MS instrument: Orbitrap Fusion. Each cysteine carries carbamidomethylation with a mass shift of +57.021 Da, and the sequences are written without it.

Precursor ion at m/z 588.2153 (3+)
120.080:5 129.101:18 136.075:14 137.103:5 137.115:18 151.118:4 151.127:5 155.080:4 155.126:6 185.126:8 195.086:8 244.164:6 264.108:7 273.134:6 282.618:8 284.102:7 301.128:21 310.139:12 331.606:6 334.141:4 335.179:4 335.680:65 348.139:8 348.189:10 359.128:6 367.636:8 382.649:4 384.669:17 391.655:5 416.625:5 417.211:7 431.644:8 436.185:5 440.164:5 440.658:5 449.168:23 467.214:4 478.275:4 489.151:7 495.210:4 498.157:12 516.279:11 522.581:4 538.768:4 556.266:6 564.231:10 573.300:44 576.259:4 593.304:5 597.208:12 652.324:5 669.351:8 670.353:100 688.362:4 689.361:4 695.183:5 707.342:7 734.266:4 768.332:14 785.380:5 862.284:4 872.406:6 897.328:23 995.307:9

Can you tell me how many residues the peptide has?
Length: 14 residues.

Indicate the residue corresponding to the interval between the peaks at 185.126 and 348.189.
A residue mass of 163.063, that of tyrosine (Y), matches the observed gap of 163.063.

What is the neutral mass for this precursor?
1761.624 Da, from (m/z − 1.00728) × 3.

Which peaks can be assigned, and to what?
mz,ion
136.075,imm. Y
155.080,internal PG
185.126,y1+
195.086,internal HG
273.134,a2+
282.618,b5-H3PO4++
301.128,b2+
331.606,b5++
335.680,y6-H3PO4++
348.139,b6-H3PO4++
348.189,y2+
384.669,y6++
391.655,b7-H3PO4++
417.211,y3-H3PO4+
431.644,b7-H2O++
449.168,b8-H3PO4++
467.214,a4+
489.151,b8-H2O++
495.210,b4+
498.157,b8++
516.279,y4-H3PO4+
564.231,b5-H3PO4+
573.300,y5-H3PO4+
670.353,y6-H3PO4+
768.332,y6+
785.380,y7-H3PO4+
872.406,y8-H3PO4+
897.328,b8-H3PO4+
995.307,b8+

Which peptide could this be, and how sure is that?
1) YHGHS(ph)MSDPGVS(ph)YR(+10) (very strong)

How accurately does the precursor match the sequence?
The calculated m/z comes out at 588.2155, for an error of -0.4 ppm.

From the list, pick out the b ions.
b2, b4, b5 and b8.

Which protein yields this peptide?
Pyruvate dehydrogenase E1 component subunit alpha, somatic form, mitochondrial (PDHA1, P08559), residues 289 to 302 (shared; other genes: 1).